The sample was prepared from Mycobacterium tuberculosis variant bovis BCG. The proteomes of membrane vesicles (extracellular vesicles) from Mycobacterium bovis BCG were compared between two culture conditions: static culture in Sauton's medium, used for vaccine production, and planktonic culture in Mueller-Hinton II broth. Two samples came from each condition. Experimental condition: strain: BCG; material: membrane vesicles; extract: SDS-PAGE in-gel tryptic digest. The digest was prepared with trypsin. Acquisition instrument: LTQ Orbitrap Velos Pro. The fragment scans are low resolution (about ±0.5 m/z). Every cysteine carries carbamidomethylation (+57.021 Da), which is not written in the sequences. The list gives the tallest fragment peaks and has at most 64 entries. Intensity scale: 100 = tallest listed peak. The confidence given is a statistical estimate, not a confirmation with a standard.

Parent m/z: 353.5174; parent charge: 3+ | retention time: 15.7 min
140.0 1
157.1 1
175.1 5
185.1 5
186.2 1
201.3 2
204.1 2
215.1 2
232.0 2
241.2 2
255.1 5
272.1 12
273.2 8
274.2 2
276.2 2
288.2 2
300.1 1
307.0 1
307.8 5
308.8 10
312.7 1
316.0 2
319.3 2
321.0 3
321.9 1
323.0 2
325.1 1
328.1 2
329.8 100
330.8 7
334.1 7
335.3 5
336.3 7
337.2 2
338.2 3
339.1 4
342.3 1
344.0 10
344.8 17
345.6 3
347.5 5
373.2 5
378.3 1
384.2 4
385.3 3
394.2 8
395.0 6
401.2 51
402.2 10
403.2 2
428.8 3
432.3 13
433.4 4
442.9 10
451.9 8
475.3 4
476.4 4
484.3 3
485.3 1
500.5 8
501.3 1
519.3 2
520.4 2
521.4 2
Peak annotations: 175.1 [y1 +R], 451.9 [y7^2], 272.1 [b2 +RD], 329.8 [y5^2 or b5^2], 401.2 [y3 or b3], 442.9 [b7^2 or y7-H2O^2]
Candidate: RDETRPER (prob. 99%)
Modified residues: none | Formula: C41H71N17O16 | Precursor error: +3.7 ppm | Cleavages seen: 3 of 7 | Source protein: Uncharacterized protein Rv1265 (Rv1265, P9WM49) | Organism: Mycobacterium tuberculosis | Observed mass: 1057.530 Da